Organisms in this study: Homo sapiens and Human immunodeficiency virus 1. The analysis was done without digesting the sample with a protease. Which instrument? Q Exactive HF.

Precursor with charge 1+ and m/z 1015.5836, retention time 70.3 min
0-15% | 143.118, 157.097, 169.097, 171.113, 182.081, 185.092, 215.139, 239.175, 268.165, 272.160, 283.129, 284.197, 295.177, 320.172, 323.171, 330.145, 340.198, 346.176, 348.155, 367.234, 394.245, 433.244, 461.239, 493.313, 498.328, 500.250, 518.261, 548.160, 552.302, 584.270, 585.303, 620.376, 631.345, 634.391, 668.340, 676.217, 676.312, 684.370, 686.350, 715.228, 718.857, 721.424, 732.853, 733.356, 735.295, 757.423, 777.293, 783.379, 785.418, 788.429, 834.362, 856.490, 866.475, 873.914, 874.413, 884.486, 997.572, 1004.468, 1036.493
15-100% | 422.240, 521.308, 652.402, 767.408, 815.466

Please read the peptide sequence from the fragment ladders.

For precursor m/z 1015.5836 and charge 1+: neutral mass 1014.576 Da.

y ions, from the C-terminus, starting at water plus a proton (19.018):
y? 498.328: +479.310 = a gap, not read here
y? 652.402: +154.074 = possibly G + P (order not shown)
y? 815.466: +163.064 = Y
Last y ion to MH+: 200.12 = possibly L/I + S, or T + V (order not shown)

b series | from N-terminus | start H+ (1.007):
b? 461.239: +460.232 = a gap, not read here
b? 518.261: +57.022 = G
b? 686.350: +168.089 = possibly A + P (order not shown)
b? 785.418: +99.068 = V
b? 884.486: +99.068 = V
Subtracting water and the last b ion from MH+: 113.09 = L/I

Between the cleavages of b 461.239 and y 652.402, by the precursor mass: 97.05 = P

From these steps alone: [200.12]YPG[168.089]VVL. Mass does not tell L from I, so L stands for either.

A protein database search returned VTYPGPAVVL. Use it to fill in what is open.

Gap 200.12 -> VT (200.116)
Gap 168.089 -> PA (168.090)
Calculated mass 1014.575 Da; observed 1014.576 Da.

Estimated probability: 99%
Fragment annotation: 652.402: y7, 521.308: int(PGPAVV), 422.240: int(PGPAV), 815.466: y8, 767.408: b8-H2O, 171.113: int(AV), 785.418: b8, 866.475: b9-H2O, 323.171: int(PGPA), 884.486: b9, 498.328: y5, 461.239: b4, 668.340: b7-H2O, 686.350: b7, 143.118: int(AV-CO), 433.244: a4, 268.165: int(PAV), 367.234: int(PAVV), 757.423: a8, 997.572: precursor-H2O, 518.261: b5, 500.250: b5-H2O, 169.097: int(PA), 856.490: a9